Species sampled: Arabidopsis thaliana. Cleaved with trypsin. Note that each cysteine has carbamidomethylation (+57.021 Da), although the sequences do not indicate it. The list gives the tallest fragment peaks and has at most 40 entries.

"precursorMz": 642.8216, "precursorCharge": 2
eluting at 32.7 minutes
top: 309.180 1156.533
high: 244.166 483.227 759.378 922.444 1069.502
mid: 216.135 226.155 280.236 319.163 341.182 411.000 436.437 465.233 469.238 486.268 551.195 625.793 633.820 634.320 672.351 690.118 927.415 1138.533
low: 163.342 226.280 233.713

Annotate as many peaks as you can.
244.166 (y2 +PK) | 486.268 (y4 +QN) | 672.351 (y5 +W) | 759.378 (y6 +S) | 922.444 (y7 +Y) | 1069.502 (y8 +F) | 1156.533 (y9 +S) | 216.135 (b2 +KS) | 1138.533 (b9) | 226.155 (y2-H2O) | 341.182 (y3-NH3) | 469.238 (y4-NH3) | 633.820 (precursor-H2O++)

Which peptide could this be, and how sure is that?
KSFYSWQNPK, probability 0.99

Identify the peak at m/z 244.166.
For m/z 244.166, the assignment is y2: the last 2 residues (PK), charge 1+.

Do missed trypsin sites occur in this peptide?
1 skipped, after K1.